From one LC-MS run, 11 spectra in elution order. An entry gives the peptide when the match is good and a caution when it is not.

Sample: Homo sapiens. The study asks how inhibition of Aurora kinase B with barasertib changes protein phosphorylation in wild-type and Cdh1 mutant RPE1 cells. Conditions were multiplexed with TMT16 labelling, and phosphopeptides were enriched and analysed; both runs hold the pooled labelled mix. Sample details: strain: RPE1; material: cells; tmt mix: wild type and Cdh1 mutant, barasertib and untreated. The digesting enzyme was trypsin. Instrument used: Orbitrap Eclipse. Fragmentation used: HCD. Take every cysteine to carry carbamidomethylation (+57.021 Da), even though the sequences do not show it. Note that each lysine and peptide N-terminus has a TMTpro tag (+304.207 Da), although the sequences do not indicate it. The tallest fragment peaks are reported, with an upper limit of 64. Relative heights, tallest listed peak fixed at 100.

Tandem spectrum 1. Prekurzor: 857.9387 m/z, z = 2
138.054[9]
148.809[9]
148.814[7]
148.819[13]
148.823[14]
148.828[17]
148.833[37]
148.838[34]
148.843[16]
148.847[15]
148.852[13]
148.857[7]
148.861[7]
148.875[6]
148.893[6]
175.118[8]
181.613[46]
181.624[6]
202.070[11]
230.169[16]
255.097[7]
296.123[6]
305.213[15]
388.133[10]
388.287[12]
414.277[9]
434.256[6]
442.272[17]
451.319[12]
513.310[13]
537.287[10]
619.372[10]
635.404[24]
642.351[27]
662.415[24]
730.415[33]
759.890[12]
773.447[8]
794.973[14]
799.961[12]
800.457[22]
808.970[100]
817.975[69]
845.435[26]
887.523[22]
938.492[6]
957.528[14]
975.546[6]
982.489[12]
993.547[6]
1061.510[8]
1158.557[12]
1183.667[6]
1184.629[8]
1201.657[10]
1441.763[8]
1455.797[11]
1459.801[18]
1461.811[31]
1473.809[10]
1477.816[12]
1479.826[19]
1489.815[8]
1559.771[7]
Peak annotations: 451.319 = y1, 635.404 = y3, 442.272 = b1, 513.310 = b2, 642.351 = b3, 975.546 = y7-H3PO4, 982.489 = b7-H3PO4, 414.277 = a1, 305.213 = whole tag
Leading candidate: HAEPSSS(ph)PSK (confidence 60%) / HAEPS(ph)SSPSK (confidence 15%) / HAEPSS(ph)SPSK (confidence 15%)
The doubt is over which residue is modified.
Protein: USP6 N-terminal-like protein (USP6NL, Q92738)

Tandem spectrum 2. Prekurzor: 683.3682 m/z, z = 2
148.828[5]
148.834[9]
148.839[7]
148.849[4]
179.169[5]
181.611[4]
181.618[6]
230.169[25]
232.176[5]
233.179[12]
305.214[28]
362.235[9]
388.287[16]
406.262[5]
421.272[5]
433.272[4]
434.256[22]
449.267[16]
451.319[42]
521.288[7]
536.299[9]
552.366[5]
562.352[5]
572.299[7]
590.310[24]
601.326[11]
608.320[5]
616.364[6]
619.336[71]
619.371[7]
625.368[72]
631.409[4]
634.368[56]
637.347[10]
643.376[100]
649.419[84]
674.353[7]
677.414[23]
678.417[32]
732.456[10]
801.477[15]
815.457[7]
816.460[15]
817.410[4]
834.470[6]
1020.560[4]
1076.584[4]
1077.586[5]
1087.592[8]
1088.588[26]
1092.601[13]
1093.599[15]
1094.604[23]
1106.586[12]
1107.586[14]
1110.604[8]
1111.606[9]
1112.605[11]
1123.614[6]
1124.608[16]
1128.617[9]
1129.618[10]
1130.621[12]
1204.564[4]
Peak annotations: 451.319 = y1, 552.366 = y2, 649.419 = y3, 362.235 = b1, 449.267 = b2, 536.299 = b3, 631.409 = y3-H2O, 732.456 = y4-H3PO4, 619.336 = b4-H3PO4, 421.272 = a2, 305.214 = whole tag
Leading candidate: GSST(ph)PTK (confidence 98%)
Mods: phosphorylation on T4
Chemical formula: C43[13C]14H99N10[15N]4O21P
Cleavages seen: 6 of 6
Protein: C-Jun-amino-terminal kinase-interacting protein 4 (SPAG9, O60271)

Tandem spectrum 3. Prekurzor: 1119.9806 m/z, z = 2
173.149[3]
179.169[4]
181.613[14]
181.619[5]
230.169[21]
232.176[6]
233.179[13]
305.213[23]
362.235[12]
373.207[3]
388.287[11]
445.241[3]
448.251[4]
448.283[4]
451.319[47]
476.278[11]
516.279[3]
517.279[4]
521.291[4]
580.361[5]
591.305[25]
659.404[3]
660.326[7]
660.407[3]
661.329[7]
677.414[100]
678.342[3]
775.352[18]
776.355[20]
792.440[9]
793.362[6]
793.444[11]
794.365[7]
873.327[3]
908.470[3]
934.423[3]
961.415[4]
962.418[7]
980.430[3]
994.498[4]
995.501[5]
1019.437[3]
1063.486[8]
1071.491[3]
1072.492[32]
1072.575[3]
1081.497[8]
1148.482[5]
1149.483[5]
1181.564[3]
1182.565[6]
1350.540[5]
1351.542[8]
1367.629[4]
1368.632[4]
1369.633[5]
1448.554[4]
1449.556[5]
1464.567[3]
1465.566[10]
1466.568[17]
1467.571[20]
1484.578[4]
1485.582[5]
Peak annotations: 451.319 = y1, 580.361 = y2, 677.414 = y3, 792.440 = y4, 994.498 = y6, 362.235 = b1, 476.278 = b2, 591.305 = b3, 873.327 = b5, 659.404 = y3-H2O, 660.326 = b4-H3PO4, 775.352 = b5-H3PO4, 961.415 = b7-H3PO4, 1464.567 = b12-H3PO4, 448.283 = a2, 305.213 = whole tag
Leading candidate: GNDS(ph)DGEGESDDPEK (confidence 95%) / GNDSDGEGES(ph)DDPEK (confidence 5%)
The doubt is over which residue is modified.
Mods: phosphorylation on S4
Chemical formula: C74[13C]14H138N19[15N]4O42P
Cleavages seen: 9 of 14
Protein: Vacuolar protein sorting-associated protein 4B (VPS4B, O75351)

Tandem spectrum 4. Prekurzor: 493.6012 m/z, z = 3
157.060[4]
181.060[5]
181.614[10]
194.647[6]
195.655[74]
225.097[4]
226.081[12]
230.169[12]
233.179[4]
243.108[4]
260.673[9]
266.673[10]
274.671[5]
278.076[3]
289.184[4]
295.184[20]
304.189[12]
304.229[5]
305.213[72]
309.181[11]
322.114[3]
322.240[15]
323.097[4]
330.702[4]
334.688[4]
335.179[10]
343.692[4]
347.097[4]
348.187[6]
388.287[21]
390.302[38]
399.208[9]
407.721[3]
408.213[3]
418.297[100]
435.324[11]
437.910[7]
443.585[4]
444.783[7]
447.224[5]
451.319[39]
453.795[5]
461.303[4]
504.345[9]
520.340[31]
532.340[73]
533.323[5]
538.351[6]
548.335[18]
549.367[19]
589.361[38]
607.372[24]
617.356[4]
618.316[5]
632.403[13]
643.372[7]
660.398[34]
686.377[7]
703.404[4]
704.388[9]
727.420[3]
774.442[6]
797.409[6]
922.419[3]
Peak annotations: 451.319 = y1, 618.316 = y2, 418.297 = b1, 532.340 = b2, 660.398 = b3, 774.442 = b4, 520.340 = y2-H3PO4, 260.673 = y2-H3PO4^2+, 607.372 = y3-H3PO4, 304.189 = y3-H3PO4^2+, 643.372 = b3-NH3, 390.302 = a1, 504.345 = a2, 632.403 = a3, 243.108 = internal-NQ, 305.213 = whole tag
Leading candidate: INQNSS(ph)K (confidence 90%) / INQNS(ph)SK (confidence 5%)
The doubt is over which residue is modified.
Mods: phosphorylation on S6
Chemical formula: C47[13C]14H106N13[15N]4O22P
Cleavages seen: 6 of 6
Protein: tRNA (guanine(6)-N(2))-methyltransferase THUMP3 (THUMPD3, Q9BV44)

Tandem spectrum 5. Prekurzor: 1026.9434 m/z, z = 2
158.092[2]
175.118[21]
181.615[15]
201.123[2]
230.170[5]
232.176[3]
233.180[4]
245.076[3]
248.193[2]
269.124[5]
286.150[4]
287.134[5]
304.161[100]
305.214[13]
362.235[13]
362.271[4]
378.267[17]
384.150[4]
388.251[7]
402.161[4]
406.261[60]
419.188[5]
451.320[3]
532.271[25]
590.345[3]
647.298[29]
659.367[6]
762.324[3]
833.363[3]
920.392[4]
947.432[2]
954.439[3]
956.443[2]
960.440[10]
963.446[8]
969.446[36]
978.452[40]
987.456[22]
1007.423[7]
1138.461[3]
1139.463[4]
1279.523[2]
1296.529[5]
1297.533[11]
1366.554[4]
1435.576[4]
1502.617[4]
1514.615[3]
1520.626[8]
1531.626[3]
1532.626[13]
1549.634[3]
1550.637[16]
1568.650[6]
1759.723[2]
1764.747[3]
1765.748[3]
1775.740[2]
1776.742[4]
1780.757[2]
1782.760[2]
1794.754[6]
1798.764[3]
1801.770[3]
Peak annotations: 175.118 = y1, 304.161 = y2, 419.188 = y3, 532.271 = y4, 647.298 = y5, 762.324 = y6, 833.363 = y7, 920.392 = y8, 1007.423 = y9, 1138.461 = y10, 1296.529 = y12, 406.261 = b1, 590.345 = b3, 158.092 = y1-NH3, 286.150 = y2-H2O, 287.134 = y2-NH3, 402.161 = y3-NH3, 1549.634 = y15-H3PO4, 659.367 = b4-H3PO4, 378.267 = a1, 245.076 = internal-DE, 305.214 = whole tag, 1139.463 = y10 M+1
Leading candidate: TPSS(ph)GTMSSADDLDER (confidence 95%)
Mods: phosphorylation on S4
Chemical formula: C72[13C]7H131N20[15N]2O37PS
Cleavages seen: 13 of 15
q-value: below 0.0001
Protein: Rho GTPase-activating protein 29 (ARHGAP29, Q52LW3)

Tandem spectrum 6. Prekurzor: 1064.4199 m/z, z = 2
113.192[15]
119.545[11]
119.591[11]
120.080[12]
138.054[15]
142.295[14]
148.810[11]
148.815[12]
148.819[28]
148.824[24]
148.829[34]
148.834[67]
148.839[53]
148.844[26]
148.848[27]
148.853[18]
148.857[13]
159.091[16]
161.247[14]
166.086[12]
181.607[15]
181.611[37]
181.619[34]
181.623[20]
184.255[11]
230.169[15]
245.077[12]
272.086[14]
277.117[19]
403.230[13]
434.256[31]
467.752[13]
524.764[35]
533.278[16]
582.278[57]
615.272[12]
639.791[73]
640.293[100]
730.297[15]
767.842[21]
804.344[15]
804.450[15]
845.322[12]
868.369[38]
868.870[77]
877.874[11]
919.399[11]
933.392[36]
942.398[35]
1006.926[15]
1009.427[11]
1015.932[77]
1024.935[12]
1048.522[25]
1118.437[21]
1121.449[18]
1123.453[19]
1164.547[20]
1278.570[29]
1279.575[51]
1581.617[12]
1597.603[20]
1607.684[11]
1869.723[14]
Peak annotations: 166.086 = y1, 434.256 = b1, 804.450 = b4, 1048.522 = b6, 582.278 = b7^2+, 1278.570 = b8, 639.791 = b8^2+, 277.117 = y2-H2O, 868.369 = b12-H3PO4^2+, 120.080 = immonium F, 159.091 = immonium W, 640.293 = b8^2+ M+1, 868.870 = b12-H3PO4^2+ M+1
Leading candidate: EVRDEDDDWSS(ph)DEF (confidence 50%) / EVRDEDDDWS(ph)SDEF (confidence 45%)
The doubt is over which residue is modified.
Protein: DNA-directed RNA polymerase II subunit GRINL1A (POLR2M, P0CAP2)

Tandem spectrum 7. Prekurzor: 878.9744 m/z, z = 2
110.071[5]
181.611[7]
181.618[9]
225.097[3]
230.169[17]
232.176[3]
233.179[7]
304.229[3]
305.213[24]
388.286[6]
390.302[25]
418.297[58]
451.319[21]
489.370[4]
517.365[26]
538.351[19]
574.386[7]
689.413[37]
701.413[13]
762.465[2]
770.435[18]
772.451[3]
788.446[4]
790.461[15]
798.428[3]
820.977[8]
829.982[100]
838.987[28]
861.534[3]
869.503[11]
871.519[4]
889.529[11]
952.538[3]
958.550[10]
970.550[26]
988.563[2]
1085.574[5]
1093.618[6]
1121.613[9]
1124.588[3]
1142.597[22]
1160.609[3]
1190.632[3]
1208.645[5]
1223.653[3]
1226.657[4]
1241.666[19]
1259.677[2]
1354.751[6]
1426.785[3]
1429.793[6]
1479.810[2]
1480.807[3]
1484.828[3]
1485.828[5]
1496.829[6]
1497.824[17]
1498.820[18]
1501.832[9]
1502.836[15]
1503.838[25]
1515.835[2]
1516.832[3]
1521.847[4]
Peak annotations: 451.319 = y1, 538.351 = y2, 701.413 = y3, 418.297 = b1, 517.365 = b2, 574.386 = b3, 689.413 = b4, 790.461 = b5, 889.529 = b6, 770.435 = y4-H3PO4, 869.503 = y5-H3PO4, 970.550 = y6-H3PO4, 1085.574 = y7-H3PO4, 1142.597 = y8-H3PO4, 1241.666 = y9-H3PO4, 772.451 = b5-H2O, 871.519 = b6-H2O, 958.550 = b7-H3PO4, 1121.613 = b8-H3PO4, 1208.645 = b9-H3PO4, 390.302 = a1, 489.370 = a2, 762.465 = a5, 861.534 = a6, 829.982 = precursor-H3PO4^2+, 305.213 = whole tag
Leading candidate: LVGDTVS(ph)YSK (confidence 99%)
Mods: phosphorylation on S7
Chemical formula: C63[13C]14H128N13[15N]4O26P
Cleavages seen: 9 of 9
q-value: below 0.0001
Protein: Sodium-dependent phosphate transporter 2 (SLC20A2, Q08357)

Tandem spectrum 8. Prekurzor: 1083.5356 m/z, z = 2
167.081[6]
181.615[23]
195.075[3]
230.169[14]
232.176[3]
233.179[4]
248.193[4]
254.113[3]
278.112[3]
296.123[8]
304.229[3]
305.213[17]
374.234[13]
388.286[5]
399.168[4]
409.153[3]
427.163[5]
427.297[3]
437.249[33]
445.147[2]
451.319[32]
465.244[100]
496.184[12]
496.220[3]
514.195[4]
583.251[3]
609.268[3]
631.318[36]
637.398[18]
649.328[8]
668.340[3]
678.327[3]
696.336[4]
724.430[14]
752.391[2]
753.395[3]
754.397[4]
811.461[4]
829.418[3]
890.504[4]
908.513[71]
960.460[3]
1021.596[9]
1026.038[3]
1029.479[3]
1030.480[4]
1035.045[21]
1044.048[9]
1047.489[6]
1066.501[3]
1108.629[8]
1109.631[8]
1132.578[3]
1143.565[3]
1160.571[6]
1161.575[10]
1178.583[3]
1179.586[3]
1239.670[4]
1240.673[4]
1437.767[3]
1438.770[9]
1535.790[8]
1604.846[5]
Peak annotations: 451.319 = y1, 637.398 = y2, 724.430 = y3, 811.461 = y4, 908.513 = y5, 1021.596 = y6, 1108.629 = y7, 1239.670 = y8, 1437.767 = y10, 465.244 = b1, 890.504 = y5-H2O, 631.318 = b3-H3PO4, 829.418 = b5-H3PO4, 960.460 = b6-H3PO4, 1047.489 = b7-H3PO4, 1160.571 = b8-H3PO4, 437.249 = a1, 305.213 = whole tag, 1109.631 = y7 M+1, 1240.673 = y8 M+1
Leading candidate: CPS(ph)PTMSLPSSWK (confidence 95%) / CPSPT(ph)MSLPSSWK (confidence 5%)
The doubt is over which residue is modified.
Mods: phosphorylation on S3
Chemical formula: C80[13C]14H151N18[15N]4O29PS2
Cleavages seen: 10 of 12
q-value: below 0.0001
Protein: Synaptopodin (SYNPO, Q8N3V7)

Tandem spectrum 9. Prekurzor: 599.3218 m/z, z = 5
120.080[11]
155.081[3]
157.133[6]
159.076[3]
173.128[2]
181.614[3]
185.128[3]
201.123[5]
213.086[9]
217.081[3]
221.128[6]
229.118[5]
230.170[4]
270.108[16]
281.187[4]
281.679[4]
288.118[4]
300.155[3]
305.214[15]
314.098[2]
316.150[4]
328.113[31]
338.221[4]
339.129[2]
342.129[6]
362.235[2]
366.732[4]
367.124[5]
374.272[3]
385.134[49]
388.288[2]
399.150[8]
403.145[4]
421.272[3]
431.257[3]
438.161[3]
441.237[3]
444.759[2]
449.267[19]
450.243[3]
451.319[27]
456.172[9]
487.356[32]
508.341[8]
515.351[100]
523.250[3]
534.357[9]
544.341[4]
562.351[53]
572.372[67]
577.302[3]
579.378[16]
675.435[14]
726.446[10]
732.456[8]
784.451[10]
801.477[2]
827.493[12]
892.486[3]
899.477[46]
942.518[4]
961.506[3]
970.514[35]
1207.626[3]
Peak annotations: 451.319 = y1, 579.378 = y2, 726.446 = y3, 827.493 = y4, 362.235 = b1, 449.267 = b2, 562.351 = b3, 675.435 = b4, 732.456 = b5, 892.486 = b6, 1207.626 = b9, 281.679 = y2-NH3^2+, 431.257 = b2-H2O, 544.341 = b3-H2O, 961.506 = b7-H2O, 421.272 = a2, 534.357 = a3, 270.108 = internal-SEA-H2O, 288.118 = internal-SEA, 316.150 = internal-SID, 403.145 = internal-ADSE, 120.080 = immonium F, 305.214 = whole tag
Leading candidate: GSLLGCSIDITSAADSEAITFQK (confidence 99%)
Mods: only the fixed ones
Chemical formula: C117[13C]14H216N28[15N]4O44S
Cleavages seen: 11 of 22
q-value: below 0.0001
Protein: Calpain-2 catalytic subunit (CAPN2, P17655)

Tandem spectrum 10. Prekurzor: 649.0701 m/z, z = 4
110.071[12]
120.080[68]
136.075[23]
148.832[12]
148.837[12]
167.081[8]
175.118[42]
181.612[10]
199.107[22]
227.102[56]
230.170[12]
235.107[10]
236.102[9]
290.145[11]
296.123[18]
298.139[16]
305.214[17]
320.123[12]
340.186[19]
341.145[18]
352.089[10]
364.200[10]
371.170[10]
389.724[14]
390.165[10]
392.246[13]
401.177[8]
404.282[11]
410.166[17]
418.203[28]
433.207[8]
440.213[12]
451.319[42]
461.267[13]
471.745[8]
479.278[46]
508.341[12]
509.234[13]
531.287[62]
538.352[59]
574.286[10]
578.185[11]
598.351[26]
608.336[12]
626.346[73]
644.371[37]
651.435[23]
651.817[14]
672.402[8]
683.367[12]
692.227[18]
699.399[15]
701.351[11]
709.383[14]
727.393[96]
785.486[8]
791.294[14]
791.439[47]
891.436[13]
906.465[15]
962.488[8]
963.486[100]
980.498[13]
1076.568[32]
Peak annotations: 175.118 = y1, 290.145 = y2, 418.203 = y3, 531.287 = y4, 644.371 = y5, 791.439 = y6, 906.465 = y7, 963.486 = y8, 1076.568 = y9, 392.246 = b1, 479.278 = b2, 626.346 = b3, 727.393 = b4, 401.177 = y3-NH3, 701.351 = y12-NH3^2+, 461.267 = b2-H2O, 608.336 = b3-H2O, 709.383 = b4-H2O, 980.498 = b7-H3PO4, 598.351 = a3, 699.399 = a4, 199.107 = internal-TP, 227.102 = internal-PE, 235.107 = internal-SF, 320.123 = internal-GDF, 341.145 = internal-PEN, 352.089 = internal-PSS(ph), 433.207 = internal-SFTP, 440.213 = internal-PENV, 578.185 = internal-PSS(ph)PE, 692.227 = internal-PSS(ph)PEN, 120.080 = immonium F, 305.214 = whole tag
Leading candidate: SSFTPSS(ph)PENVIGDFLLQDR (confidence 70%) / SSFTPS(ph)SPENVIGDFLLQDR (confidence 25%)
The doubt is over which residue is modified.
Protein: Zinc finger protein 40 (HIVEP1, P15822)

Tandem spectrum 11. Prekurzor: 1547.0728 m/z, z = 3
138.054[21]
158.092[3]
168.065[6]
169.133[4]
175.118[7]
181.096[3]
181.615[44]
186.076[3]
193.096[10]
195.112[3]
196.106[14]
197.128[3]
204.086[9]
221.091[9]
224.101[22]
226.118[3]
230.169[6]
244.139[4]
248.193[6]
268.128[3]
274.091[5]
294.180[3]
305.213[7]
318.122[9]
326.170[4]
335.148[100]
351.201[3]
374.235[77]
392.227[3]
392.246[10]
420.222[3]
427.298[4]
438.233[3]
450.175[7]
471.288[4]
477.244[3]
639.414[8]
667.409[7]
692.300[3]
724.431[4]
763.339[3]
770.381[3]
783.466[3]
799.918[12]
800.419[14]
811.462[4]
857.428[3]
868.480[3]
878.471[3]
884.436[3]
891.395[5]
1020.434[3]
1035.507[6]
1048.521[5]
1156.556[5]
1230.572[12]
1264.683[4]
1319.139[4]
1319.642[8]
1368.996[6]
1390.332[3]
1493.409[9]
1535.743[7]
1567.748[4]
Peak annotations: 175.118 = y1, 335.148 = y2, 450.175 = y3, 692.300 = y5, 763.339 = y6, 891.395 = y7, 1020.434 = y8, 1230.572 = y10, 799.918 = y13^2+, 857.428 = y14^2+, 158.092 = y1-NH3, 318.122 = y2-NH3, 471.288 = b2-H3PO4, 667.409 = b4-H3PO4, 724.431 = b5-H3PO4, 811.462 = b6-H3PO4, 868.480 = b7-H3PO4, 226.118 = internal-GPA, 294.180 = internal-PPV, 326.170 = internal-VEP, 351.201 = internal-PPVG, 438.233 = internal-PPVGS, 305.213 = whole tag, 800.419 = y13^2+ M+1
Leading candidate: S(ph)PPVGSGPASGVEPTSFPVESEAVM(ox)EDVLRPLEQALEDCR (confidence 90%)
Mods: phosphorylation on S1 and oxidation on M25
Chemical formula: C189[13C]7H314N49[15N]2O72PS2
Cleavages seen: 10 of 39
Protein: Steroid receptor RNA activator 1 (SRA1, Q9HD15)